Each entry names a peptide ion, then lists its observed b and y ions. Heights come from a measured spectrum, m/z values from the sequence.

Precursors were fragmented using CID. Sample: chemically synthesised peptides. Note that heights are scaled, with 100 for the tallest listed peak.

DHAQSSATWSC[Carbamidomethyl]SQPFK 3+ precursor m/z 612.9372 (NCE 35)
- 196.12  0.1% <y3++>
- 253.09  1.6% <b2+>
- 260.15  0.4% <y4++>
- 270.11  0.5% <b5++>
- 294.18  1.6% <y2+>
- 324.13  1.0% <b3+>
- 349.15  0.8% <b7++>
- 383.68  4.1% <y6++>
- 391.23  52.4% <y3+>
- 399.67  5.9% <b8++>
- 427.20  9.6% <y7++>
- 452.19  2.7% <b4+>
- 492.71  8.8% <b9++>
- 519.29  11.1% <y4+>
- 520.24  15.2% <y8++>
- 536.23  19.9% <b10++>
- 539.22  3.2% <b5+>
- 570.76  12.6% <y9++>
- 606.28  15.1% <y10++>
- 606.32  15.1% <y5+>
- 616.24  0.3% <b11++>
- 626.25  1.5% <b6+>
- 649.80  0.4% <y11++>
- 659.76  8.4% <b12++>
- 693.31  0.6% <y12++>
- 697.29  9.4% <b7+>
- 723.79  44.6% <b13++>
- 757.34  1.6% <y13++>
- 766.36  23.2% <y6+>
- 772.32  2.6% <b14++>
- 798.34  13.3% <b8+>
- 845.85  100.0% <b15++>
- 853.39  32.0% <y7+>
- 861.39  0.5% <y15++>
- 984.42  6.7% <b9+>
- 1039.47  6.6% <y8+>
- 1071.45  2.5% <b10+>
- 1140.51  1.2% <y9+>
- 1231.48  0.5% <b11+>
- 1298.58  0.2% <y11+>
- 1446.57  0.3% <b13+>

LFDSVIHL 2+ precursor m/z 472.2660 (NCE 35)
- 241.16  0.2% <y4++>
- 261.16  32.4% <b2+>
- 269.16  4.9% <y2+>
- 342.19  0.9% <y6++>
- 376.19  9.6% <b3+>
- 382.24  13.3% <y3+>
- 406.72  16.4% <b7++>
- 415.72  6.5% <y7++>
- 463.22  28.0% <b4+>
- 481.31  3.2% <y4+>
- 562.29  5.7% <b5+>
- 568.35  12.5% <y5+>
- 675.37  2.1% <b6+>
- 683.37  100.0% <y6+>
- 812.43  4.6% <b7+>
- 830.44  9.0% <y7+>

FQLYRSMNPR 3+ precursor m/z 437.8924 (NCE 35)
- 175.12  1.7% <y1+>
- 259.13  7.7% <y4++>
- 272.17  1.9% <y2+>
- 276.13  22.3% <b2+>
- 354.70  2.7% <b5++>
- 380.70  7.1% <y6++>
- 386.21  4.0% <y3+>
- 389.22  6.8% <b3+>
- 398.21  1.5% <b6++>
- 462.23  17.3% <y7++>
- 463.73  1.4% <b7++>
- 517.26  2.0% <y4+>
- 518.77  100.0% <y8++>
- 520.75  1.9% <b8++>
- 552.28  0.4% <b4+>
- 569.28  0.8% <b9++>
- 582.80  20.7% <y9++>
- 604.29  1.4% <y5+>
- 708.38  0.4% <b5+>
- 760.39  1.7% <y6+>
- 795.41  0.1% <b6+>
- 923.45  0.1% <y7+>
- 926.46  0.1% <b7+>
- 1036.54  0.1% <y8+>
- 1040.50  0.1% <b8+>

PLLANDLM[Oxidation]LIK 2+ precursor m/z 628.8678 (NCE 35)
- 211.14  23.0% <b2+>
- 260.20  3.7% <y2+>
- 324.23  17.9% <b3+>
- 373.28  5.6% <y3+>
- 395.27  11.5% <b4+>
- 431.74  0.4% <y7++>
- 467.26  0.3% <y8++>
- 509.31  3.7% <b5+>
- 520.32  6.9% <y4+>
- 523.80  5.1% <y9++>
- 580.34  3.2% <y10++>
- 624.34  0.1% <b6+>
- 633.40  1.9% <y5+>
- 737.42  3.1% <b7+>
- 748.43  10.9% <y6+>
- 862.47  44.0% <y7+>
- 884.45  7.5% <b8+>
- 933.51  62.6% <y8+>
- 997.54  11.4% <b9+>
- 1046.59  100.0% <y9+>
- 1110.62  26.2% <b10+>
- 1159.68  7.3% <y10+>

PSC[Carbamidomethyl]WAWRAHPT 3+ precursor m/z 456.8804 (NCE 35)
- 185.09  4.2% <b2+>
- 213.11  0.5% <y4++>
- 217.12  40.9% <y2+>
- 291.16  0.3% <y5++>
- 345.12  1.7% <b3+>
- 354.18  1.2% <y3+>
- 419.72  2.6% <y7++>
- 425.21  2.3% <y4+>
- 472.71  2.1% <b7++>
- 508.23  2.3% <b8++>
- 512.76  6.5% <y8++>
- 531.20  1.6% <b4+>
- 576.76  100.0% <b9++>
- 581.32  0.9% <y5+>
- 592.77  17.2% <y9++>
- 602.24  1.9% <b5+>
- 625.29  0.8% <b10++>
- 636.29  55.1% <y10++>
- 767.39  0.7% <y6+>
- 788.32  0.3% <b6+>
- 838.43  0.3% <y7+>
- 944.42  1.8% <b7+>
- 1015.46  2.2% <b8+>
- 1024.51  0.4% <y8+>

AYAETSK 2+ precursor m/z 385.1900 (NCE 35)
- 147.11  1.1% <y1+>
- 234.14  2.8% <y2+>
- 235.11  30.7% <b2+>
- 268.14  0.3% <y5++>
- 306.14  4.9% <b3+>
- 335.19  3.8% <y3+>
- 349.67  4.0% <y6++>
- 435.19  1.3% <b4+>
- 464.24  8.4% <y4+>
- 535.27  100.0% <y5+>
- 536.24  15.4% <b5+>
- 623.27  1.1% <b6+>
- 698.34  2.9% <y6+>